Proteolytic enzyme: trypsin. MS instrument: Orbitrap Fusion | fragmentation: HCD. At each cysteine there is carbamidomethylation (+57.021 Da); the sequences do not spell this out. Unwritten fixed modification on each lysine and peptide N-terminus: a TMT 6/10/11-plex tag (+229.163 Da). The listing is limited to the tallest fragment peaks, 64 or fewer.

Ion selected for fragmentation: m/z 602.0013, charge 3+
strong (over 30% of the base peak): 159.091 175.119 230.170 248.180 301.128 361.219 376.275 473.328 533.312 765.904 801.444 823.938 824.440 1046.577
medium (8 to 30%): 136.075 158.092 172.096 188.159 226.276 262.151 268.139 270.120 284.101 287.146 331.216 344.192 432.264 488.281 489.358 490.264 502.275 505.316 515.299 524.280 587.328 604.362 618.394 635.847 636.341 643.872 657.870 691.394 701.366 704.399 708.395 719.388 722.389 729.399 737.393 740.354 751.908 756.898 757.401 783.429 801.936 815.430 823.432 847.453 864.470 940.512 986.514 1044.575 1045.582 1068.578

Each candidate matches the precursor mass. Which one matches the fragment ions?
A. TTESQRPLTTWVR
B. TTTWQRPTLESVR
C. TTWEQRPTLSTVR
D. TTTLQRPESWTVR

Candidate B, TTTWQRPTLESVR.

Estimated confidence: 99%
Ions assigned:
158.092 y1-NH3
159.091 immonium W
175.119 y1
230.170 intact tag
331.216 b1
344.192 y3-NH3
361.219 y3
432.264 b2
490.264 y4
502.275 b6++
505.316 a3
515.299 b3-H2O
533.312 b3
636.341 y10++
657.870 b9++
691.394 a4
704.399 y6
719.388 b4
722.389 b10++
737.393 y12++
756.898 b11-H2O++
757.401 b11-NH3++
765.904 b11++
783.429 y7-H2O
801.444 y7
815.430 b12++
847.453 b5
940.512 y8-NH3
986.514 b6-NH3
1068.578 y9-NH3